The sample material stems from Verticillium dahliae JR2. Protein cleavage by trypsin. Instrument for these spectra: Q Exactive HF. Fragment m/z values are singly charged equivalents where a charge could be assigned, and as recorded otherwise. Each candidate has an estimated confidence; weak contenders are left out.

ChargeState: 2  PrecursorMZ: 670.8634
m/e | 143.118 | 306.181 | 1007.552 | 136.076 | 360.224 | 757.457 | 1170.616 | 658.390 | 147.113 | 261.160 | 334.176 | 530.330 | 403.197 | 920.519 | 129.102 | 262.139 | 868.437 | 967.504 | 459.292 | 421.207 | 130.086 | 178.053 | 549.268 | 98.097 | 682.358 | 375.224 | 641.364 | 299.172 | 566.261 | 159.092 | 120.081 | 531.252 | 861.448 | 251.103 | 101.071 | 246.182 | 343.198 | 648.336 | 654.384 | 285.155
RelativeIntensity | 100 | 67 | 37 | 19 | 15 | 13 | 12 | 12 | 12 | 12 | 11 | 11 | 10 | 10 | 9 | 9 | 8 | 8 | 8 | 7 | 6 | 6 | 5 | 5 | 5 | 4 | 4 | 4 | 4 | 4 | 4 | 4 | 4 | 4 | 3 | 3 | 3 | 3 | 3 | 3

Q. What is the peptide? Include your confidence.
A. (cam)-LYSYVQAVNVK (0.85)

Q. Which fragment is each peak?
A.
* 101.071 = Imm-Q
* 129.102 = y1-H2O
* 130.086 = y1-NH3
* 136.076 = Imm-Y
* 143.118 = a1
* 147.113 = y1
* 246.182 = y2
* 251.103 = int(YS)
* 285.155 = int(AVN)
* 299.172 = int(VQA)
* 306.181 = a2
* 334.176 = b2
* 343.198 = y3-NH3
* 360.224 = y3
* 403.197 = b3-H2O
* 421.207 = b3
* 459.292 = y4
* 530.330 = y5
* 566.261 = b4-H2O
* 641.364 = y6-NH3
* 658.390 = y6
* 757.457 = y7
* 920.519 = y8
* 1007.552 = y9
* 1170.616 = y10

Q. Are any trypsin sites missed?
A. Zero missed sites.